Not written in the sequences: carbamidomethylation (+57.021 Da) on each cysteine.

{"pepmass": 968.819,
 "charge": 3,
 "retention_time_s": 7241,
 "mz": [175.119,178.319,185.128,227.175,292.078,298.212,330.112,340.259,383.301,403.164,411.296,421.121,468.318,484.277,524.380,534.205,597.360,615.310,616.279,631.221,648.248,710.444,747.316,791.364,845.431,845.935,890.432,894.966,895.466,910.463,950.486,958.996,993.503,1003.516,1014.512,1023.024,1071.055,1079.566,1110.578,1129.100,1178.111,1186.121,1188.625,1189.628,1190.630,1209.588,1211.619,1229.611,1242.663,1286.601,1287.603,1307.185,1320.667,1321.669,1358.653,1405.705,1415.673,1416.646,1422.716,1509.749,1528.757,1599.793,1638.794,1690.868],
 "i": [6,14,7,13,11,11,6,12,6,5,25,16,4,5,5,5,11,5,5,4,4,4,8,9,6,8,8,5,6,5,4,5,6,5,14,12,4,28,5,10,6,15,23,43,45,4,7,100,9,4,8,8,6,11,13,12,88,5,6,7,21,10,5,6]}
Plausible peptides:
1. MCELNVIQQVANVGHTSIVQNAWHR (0.99)
PTMs: only the fixed ones
Molecular formula: C124H198N40O37S2
Monoisotopic mass: 2903.4283 Da
Cleavages seen: 14 of 24
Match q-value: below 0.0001
Measured neutral mass: 2903.435 Da
Ions assigned: 1079.566 (y19^2), 421.121 (b3), 1186.121 (y21^2), 1014.512 (y18-17^2), 1023.024 (y18^2), 1405.705 (y12), 292.078 (b2), 1129.100 (y20^2), 1242.663 (y22^2), 1307.185 (y23^2), 747.316 (b6), 845.935 (y15^2 isotope), 1211.619 (y10), 895.466 (y16^2 isotope), 845.431 (y15^2), 175.119 (y1), 1110.578 (y9), 958.996 (y17^2), 910.463 (y7), 894.966 (y16^2), 403.164 (internal CEL), 534.205 (b4), 950.486 (y17-17^2), 631.221 (b5-17), 648.248 (b5), 1071.055 (y19-17^2)

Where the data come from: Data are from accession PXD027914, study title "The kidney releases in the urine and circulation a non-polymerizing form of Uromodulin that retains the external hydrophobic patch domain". Conditions of this sample: organism: Homo sapiens; method: Orbitrap Fusion Lumos, trypsin digest, EThcD. Digestion: trypsin. Fragmentation by HCD.